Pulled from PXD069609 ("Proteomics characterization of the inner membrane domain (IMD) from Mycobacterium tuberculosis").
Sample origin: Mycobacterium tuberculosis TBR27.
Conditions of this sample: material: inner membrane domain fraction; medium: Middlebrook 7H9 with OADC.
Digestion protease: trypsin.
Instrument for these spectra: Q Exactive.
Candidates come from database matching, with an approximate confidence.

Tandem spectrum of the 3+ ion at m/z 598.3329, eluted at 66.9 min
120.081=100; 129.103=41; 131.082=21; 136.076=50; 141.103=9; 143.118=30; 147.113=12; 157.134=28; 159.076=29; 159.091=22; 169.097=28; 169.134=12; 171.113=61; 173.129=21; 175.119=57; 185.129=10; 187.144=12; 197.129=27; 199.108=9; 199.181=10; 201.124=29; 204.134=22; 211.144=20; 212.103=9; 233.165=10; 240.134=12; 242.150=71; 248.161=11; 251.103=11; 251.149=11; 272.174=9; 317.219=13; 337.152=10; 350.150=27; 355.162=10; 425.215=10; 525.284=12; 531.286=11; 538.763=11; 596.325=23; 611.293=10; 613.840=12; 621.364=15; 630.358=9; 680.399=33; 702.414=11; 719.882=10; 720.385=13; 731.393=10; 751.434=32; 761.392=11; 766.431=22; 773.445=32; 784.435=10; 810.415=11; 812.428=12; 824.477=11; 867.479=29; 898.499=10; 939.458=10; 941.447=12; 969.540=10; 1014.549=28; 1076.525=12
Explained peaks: imm(F) at 120.081; a2 at 143.118; b2 at 171.113; y1 at 175.119; internal PAA at 240.134; b3 at 242.150; internal PAANA at 425.215; y5 at 525.284; y6 at 596.325; y15 2+ at 719.882; y15 2+ iso1 at 720.385; y8 at 766.431; y9 at 867.479; y10 at 1014.549
Top candidate: GLAIPAANAFTAVAGHGVR (high)
Elemental formula: C80H129N25O22 | Error: +1.4 ppm | Intensity explained: 37% | Backbone bonds with an ion: 9 of 18 | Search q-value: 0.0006 | Protein: Probable copper-exporting P-type ATPase V (ctpV, P9WPS3) | Protein's organism: Mycobacterium tuberculosis | Precursor neutral mass: 1791.977 Da